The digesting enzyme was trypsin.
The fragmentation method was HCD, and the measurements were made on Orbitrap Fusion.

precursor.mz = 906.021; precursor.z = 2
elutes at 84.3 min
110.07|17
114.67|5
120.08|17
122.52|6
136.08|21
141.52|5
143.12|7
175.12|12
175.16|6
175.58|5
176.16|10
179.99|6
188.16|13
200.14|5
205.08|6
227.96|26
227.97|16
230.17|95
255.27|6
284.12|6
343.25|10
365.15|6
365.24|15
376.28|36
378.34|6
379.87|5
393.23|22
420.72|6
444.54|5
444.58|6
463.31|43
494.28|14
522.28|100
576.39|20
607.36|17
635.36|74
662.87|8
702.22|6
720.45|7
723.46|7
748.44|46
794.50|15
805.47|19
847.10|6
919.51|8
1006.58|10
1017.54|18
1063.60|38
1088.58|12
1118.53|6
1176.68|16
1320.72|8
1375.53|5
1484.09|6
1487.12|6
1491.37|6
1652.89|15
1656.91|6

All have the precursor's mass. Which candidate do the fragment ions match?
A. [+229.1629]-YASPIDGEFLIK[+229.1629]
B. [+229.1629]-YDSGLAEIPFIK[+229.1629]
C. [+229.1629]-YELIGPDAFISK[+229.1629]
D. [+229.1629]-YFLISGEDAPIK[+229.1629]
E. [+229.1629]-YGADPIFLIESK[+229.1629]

Option C.

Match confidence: 0.99
Peak assignments:
ion	m/z
immonium F	120.08
immonium Y	136.08
intact tag	230.17
internal-PDA	284.12
a1	365.24
y1	376.28
b1	393.23
y2	463.31
a2	494.28
b2	522.28
y3	576.39
a3	607.36
b3	635.36
a4	720.45
y4	723.46
b4	748.44
y5	794.50
b5	805.47
y7	1006.58
b7	1017.54
y8	1063.60
b8	1088.58
y9	1176.68